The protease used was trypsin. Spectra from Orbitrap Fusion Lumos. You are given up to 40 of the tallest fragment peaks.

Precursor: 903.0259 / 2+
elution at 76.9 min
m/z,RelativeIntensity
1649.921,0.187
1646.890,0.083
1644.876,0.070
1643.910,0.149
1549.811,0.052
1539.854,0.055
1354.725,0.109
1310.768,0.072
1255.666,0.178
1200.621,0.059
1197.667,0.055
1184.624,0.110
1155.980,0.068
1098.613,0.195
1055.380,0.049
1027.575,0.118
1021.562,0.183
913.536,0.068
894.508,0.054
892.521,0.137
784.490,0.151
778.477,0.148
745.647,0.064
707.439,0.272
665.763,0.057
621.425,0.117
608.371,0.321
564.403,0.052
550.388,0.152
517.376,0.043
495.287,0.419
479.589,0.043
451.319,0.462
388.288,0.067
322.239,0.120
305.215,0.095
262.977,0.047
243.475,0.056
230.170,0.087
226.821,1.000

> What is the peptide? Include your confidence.
(tmtpro)-W(kyn)LVANEYAVK(tmtpro) [fairly confident, 90%]

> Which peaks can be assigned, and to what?
y(1)	451.319
y(2)	550.388
y(3)	621.425
y(4)	784.490
y(5)	913.536
y(6)	1027.575
y(7)	1098.613
y(8)	1197.667
y(9)	1310.768
b(1)	495.287
b(2)	608.371
b(3)	707.439
b(4)	778.477
b(5)	892.521
b(6)	1021.562
b(7)	1184.624
b(8)	1255.666
b(9)	1354.725
precursor-NH3(2+)	894.508
cleaved tag	305.215

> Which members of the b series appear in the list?
b1, b2, b3, b4, b5, b6, b7, b8 and b9.

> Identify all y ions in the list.
y1, y2, y3, y4, y5, y6, y7, y8 and y9.